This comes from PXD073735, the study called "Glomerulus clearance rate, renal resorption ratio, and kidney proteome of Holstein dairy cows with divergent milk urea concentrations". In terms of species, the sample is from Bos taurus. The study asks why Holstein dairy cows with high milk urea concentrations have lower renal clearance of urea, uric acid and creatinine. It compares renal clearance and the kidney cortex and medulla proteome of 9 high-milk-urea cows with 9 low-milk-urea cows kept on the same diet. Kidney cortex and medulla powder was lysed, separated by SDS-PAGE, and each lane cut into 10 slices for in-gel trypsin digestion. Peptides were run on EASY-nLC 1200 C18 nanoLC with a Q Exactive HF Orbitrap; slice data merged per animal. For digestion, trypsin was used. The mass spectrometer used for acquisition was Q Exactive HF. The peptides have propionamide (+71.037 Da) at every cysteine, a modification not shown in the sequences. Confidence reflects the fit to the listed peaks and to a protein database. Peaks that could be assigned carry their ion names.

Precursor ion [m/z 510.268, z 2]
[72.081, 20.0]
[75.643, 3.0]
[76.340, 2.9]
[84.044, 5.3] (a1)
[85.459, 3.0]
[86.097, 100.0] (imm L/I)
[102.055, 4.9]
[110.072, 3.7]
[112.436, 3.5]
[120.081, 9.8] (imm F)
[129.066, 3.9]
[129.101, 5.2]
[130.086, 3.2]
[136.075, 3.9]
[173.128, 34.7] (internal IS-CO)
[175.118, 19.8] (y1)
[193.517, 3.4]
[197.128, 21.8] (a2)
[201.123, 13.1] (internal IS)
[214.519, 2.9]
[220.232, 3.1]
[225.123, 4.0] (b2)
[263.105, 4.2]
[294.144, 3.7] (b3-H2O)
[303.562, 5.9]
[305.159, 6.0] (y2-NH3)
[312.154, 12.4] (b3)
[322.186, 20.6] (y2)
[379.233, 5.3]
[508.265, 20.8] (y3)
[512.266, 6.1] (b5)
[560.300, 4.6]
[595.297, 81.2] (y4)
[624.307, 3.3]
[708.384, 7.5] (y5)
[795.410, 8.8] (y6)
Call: (pyro)-QISLSWFR
P(correct): 0.99
Competing matches: none in contention
Mods: cyclisation to pyroglutamate on the N-terminus
Calculated monoisotopic mass: 1018.5236 Da
Explained intensity: 81%
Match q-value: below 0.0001
Precursor neutral mass: 1018.521 Da
Stretches of unproven order: Q1-I2